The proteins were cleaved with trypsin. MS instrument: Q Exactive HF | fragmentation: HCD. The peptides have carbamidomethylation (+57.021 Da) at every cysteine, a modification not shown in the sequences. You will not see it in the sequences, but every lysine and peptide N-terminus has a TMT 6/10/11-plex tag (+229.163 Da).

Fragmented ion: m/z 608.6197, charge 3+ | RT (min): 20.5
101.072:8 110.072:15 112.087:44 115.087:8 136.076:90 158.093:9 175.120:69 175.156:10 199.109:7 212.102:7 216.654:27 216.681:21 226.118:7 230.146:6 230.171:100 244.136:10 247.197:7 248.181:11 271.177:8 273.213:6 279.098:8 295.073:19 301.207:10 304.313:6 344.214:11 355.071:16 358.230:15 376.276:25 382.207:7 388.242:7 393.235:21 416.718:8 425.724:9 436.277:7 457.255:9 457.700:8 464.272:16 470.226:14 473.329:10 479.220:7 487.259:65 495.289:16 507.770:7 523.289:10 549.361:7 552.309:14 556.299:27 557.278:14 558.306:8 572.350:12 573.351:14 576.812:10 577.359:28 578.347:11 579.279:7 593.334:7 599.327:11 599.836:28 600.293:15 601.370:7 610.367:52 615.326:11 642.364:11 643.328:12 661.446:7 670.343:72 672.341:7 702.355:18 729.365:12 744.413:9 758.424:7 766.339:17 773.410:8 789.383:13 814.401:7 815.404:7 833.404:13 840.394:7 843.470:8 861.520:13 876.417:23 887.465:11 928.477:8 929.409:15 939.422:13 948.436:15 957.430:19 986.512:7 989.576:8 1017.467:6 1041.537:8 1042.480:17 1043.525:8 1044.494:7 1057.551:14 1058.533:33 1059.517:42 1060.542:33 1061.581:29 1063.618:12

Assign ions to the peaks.
230.171: cleaved tag | 136.076: Imm-Y | 670.343: b3 | 175.120: y1 | 487.259: y4 | 112.087: Imm-R-NH3 | 556.299: b2 | 876.417: y8 | 393.235: b1 | 702.355: y6 | 948.436: b5 | 789.383: y7 | 833.404: b4 | 615.326: y5 | 244.136: y4 2+ | 158.093: y1-NH3 | 101.072: Imm-Q | 815.404: b4-H2O | 1017.467: b6-H2O

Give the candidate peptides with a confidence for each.
* YYNYDSSSQPQSR: almost certain, 99%